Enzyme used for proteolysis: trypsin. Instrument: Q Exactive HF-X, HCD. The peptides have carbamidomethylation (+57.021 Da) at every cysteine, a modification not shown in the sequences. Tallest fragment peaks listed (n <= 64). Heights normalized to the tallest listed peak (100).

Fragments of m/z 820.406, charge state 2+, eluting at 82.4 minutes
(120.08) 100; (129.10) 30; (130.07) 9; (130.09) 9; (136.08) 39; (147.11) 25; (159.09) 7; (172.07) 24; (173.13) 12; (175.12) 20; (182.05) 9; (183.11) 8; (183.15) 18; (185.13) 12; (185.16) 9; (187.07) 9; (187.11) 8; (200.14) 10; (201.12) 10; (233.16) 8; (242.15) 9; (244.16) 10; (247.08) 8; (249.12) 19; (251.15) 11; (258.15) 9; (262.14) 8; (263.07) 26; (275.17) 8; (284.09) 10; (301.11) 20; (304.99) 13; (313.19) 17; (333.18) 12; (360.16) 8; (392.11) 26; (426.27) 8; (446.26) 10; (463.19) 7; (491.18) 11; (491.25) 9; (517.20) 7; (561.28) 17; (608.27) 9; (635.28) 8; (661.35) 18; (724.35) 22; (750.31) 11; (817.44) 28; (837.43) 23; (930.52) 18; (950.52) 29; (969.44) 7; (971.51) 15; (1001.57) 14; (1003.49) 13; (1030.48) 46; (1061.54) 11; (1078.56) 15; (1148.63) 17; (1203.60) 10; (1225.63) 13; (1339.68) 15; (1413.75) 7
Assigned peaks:
- 120.08: imm F
- 136.08: imm Y
- 129.10: y1-H2O
- 950.52: y8
- 147.11: y1
- 172.07: b2
- 837.43: y7
- 724.35: y6
- 301.11: b3
- 661.35: y11-H2O²⁺
- 561.28: y5
- 1339.68: y11
- 1078.56: y9
- 1225.63: y10
- 333.18: y3
- 185.13: internal-LA
- 1061.54: y9-NH3
- 446.26: y4
- 284.09: b3-NH3
- 187.07: internal-GE
- 130.09: y1-NH3
- 242.15: internal-QL
- 262.14: y2
Top hit: NGENFQLLYDLADK
Confidence in the match: 99%
PTMs: none
Calculated mass: 1638.7890 Da
Explained intensity: 47%
Cleavages seen: 12 of 13
Order not shown by the fragments: N1-G2